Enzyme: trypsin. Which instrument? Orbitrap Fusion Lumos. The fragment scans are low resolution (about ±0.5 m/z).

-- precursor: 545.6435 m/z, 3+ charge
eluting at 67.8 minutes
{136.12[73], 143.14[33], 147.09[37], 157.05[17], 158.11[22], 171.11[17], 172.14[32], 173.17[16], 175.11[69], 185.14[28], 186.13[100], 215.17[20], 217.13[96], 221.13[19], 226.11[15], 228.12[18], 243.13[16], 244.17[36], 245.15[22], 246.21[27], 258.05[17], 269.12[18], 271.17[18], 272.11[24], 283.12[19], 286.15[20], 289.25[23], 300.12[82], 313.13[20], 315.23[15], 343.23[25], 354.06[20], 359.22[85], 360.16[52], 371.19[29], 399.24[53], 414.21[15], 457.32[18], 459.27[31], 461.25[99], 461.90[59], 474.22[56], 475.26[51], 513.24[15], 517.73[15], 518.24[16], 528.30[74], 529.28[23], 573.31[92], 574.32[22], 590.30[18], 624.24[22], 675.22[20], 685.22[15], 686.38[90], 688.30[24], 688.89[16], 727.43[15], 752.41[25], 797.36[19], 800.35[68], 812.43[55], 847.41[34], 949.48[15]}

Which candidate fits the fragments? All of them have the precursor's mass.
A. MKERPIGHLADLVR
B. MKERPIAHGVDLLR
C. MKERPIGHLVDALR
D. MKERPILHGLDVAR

Choice C (MKERPIGHLVDALR).

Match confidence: firm
Peak labels:
- 573.31: y5+
- 686.38: y6+
- 359.22: y3+
- 175.11: y1+
- 474.22: y4+
- 812.43: b7+
- 459.27: y12+++
- 371.19: b3-H2O+
- 752.41: y13++
- 688.30: y12++
- 574.32: y5+ M+1
- 158.11: y1-NH3+
- 624.24: b5-H2O+ or y11++
- 271.17: y2-NH3+
- 157.05: y1-H2O+
- 243.13: b2-NH3+
- 949.48: b8+
- 727.43: a6+